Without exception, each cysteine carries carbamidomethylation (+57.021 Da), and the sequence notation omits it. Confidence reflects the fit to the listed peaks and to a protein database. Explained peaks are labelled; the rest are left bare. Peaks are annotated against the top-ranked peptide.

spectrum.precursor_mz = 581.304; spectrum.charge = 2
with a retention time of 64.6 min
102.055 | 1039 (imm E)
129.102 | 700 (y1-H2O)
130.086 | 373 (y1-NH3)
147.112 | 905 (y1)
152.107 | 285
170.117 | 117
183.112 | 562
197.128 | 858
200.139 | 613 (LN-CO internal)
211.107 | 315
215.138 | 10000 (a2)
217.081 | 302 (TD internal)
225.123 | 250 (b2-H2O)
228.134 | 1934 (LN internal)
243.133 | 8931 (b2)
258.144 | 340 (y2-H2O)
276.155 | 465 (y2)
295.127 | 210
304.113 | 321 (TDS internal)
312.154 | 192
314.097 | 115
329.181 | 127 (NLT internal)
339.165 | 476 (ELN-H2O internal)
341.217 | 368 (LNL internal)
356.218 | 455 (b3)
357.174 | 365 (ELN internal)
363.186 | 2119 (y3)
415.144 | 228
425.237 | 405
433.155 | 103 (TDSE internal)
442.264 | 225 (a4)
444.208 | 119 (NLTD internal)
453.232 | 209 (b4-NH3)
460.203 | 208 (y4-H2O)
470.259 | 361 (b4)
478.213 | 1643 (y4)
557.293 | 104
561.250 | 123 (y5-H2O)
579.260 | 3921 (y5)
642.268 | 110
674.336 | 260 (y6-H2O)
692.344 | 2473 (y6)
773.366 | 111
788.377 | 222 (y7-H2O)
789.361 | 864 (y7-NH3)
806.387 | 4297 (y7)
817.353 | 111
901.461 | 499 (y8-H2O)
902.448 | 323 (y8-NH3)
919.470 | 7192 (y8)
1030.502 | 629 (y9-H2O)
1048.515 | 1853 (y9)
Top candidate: LELNLTDSEK (99%)
Mods: none | Chemical formula: C49H84N12O20 | Intensity explained: 94% | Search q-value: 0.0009 | Protein: Lysosome-associated membrane glycoprotein 2 (LAMP2, A0A3Q2GWY0) | Residues: 29-38 | Species: Equus caballus | Observed mass: 1160.593 Da | Termini: one end was not made by the enzyme

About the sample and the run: The sample analysed here came from Equus caballus. Conditions of this sample: material: pregnant mare serum gonadotropin product; product: company D. Peptides were produced with trypsin as the protease. Acquisition was done on Q Exactive.